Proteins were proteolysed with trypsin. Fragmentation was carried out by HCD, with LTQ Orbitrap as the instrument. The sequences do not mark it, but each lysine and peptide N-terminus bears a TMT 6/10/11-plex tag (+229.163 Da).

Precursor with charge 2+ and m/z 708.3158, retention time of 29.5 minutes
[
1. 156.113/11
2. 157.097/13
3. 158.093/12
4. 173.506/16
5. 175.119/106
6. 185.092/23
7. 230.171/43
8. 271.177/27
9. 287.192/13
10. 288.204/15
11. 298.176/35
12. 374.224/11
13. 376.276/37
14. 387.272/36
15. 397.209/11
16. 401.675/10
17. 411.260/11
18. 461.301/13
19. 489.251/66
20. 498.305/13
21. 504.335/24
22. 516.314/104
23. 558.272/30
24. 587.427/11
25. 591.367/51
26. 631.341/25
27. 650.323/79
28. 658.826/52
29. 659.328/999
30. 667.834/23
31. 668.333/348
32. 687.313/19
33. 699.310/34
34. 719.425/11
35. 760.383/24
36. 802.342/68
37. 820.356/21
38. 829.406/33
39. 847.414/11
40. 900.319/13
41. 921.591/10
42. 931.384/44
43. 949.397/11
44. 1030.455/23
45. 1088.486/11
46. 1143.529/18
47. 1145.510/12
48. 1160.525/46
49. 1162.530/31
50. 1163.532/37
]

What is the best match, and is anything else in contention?
GSDS[Phospho]EDEVLR (firm, 99%)

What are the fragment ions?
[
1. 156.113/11 [?]
2. 157.097/13 [?]
3. 158.093/12 [y1-17]
4. 173.506/16 [?]
5. 175.119/106 [y1]
6. 185.092/23 [?]
7. 230.171/43 [tag ion]
8. 271.177/27 [y2-17]
9. 287.192/13 [b1]
10. 288.204/15 [y2]
11. 298.176/35 [?]
12. 374.224/11 [b2]
13. 376.276/37 [?]
14. 387.272/36 [y3]
15. 397.209/11 [?]
16. 401.675/10 [?]
17. 411.260/11 [?]
18. 461.301/13 [?]
19. 489.251/66 [b3]
20. 498.305/13 [y4-18]
21. 504.335/24 [?]
22. 516.314/104 [y4]
23. 558.272/30 [b4-98]
24. 587.427/11 [?]
25. 591.367/51 [?]
26. 631.341/25 [y5]
27. 650.323/79 [?]
28. 658.826/52 [?]
29. 659.328/999 [precursor-98^2]
30. 667.834/23 [?]
31. 668.333/348 [?]
32. 687.313/19 [b5-98]
33. 699.310/34 [precursor-18^2]
34. 719.425/11 [?]
35. 760.383/24 [y6]
36. 802.342/68 [b6-98]
37. 820.356/21 [?]
38. 829.406/33 [y7-98]
39. 847.414/11 [?]
40. 900.319/13 [b6]
41. 921.591/10 [?]
42. 931.384/44 [b7-98]
43. 949.397/11 [?]
44. 1030.455/23 [b8-98]
45. 1088.486/11 [?]
46. 1143.529/18 [b9-98]
47. 1145.510/12 [?]
48. 1160.525/46 [?]
49. 1162.530/31 [?]
50. 1163.532/37 [?]
]

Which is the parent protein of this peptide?
RNA polymerase-associated protein LEO1 (LEO1, Q8WVC0), residues 276 to 285.

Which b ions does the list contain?
b1, b2, b3 and b6.

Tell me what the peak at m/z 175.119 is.
m/z 175.119 represents y1, namely the last residue (R), charge 1+.

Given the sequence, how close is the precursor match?
Compared with the calculated m/z (708.3163), the error amounts to -0.7 ppm.